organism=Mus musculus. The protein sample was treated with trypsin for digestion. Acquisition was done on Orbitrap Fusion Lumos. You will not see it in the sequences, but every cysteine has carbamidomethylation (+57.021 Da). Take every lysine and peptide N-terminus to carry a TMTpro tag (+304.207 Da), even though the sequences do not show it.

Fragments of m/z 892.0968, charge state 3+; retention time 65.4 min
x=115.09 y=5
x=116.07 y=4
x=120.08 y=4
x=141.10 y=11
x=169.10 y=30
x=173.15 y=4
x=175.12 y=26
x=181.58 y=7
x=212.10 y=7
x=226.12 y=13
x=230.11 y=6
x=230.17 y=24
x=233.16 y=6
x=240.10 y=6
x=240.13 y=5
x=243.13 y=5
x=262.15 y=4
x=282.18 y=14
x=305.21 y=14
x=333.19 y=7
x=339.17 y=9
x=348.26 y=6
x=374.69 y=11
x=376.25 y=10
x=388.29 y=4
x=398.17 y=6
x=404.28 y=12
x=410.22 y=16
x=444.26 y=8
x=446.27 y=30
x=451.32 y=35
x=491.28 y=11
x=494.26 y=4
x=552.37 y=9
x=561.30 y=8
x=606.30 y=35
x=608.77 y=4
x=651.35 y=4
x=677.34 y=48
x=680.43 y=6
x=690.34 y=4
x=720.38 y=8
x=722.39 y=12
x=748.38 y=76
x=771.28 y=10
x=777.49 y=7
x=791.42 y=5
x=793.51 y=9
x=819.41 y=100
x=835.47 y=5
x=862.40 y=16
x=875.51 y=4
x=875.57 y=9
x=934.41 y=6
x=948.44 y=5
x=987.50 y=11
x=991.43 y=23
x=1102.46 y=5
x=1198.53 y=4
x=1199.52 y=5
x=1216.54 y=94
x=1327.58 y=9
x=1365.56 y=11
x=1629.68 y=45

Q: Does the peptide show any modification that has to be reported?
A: The answer is no.

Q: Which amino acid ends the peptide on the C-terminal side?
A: R, that is, arginine.

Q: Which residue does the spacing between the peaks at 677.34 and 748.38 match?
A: gap=71.04; residue=alanine (A); residue mass=71.04

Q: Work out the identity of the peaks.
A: 175.12 is y1 +R, 262.15 is y2 +S, 333.19 is y3 +A, 446.27 is y4 +I, 561.30 is y5 +D, 690.34 is y6 +E, 934.41 is y8 +DE, 991.43 is y9 +G, 1216.54 is y11 +PQ, 608.77 is y11++, 376.25 is b1 +A, 491.28 is b2 +D, 606.30 is b3 +D, 677.34 is b4 +A, 748.38 is b5 +A, 819.41 is b6 +A, 987.50 is b8 +PA, 1102.46 is y10-NH3, 1198.53 is y11-H2O, 1199.52 is y11-NH3, 1327.58 is y12-NH3, 348.26 is a1, 720.38 is a5, 791.42 is a6, 141.10 is AP-CO internal, 169.10 is AP internal, 212.10 is TQ-H2O internal, 226.12 is QP internal, 230.11 is TQ internal, 240.13 is AAP internal, 243.13 is LE internal, 282.18 is PAL internal, 398.17 is PQGD internal, 305.21 is intact tag

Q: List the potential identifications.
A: ADDAAAPALETQPQGDEEDIASR (99%)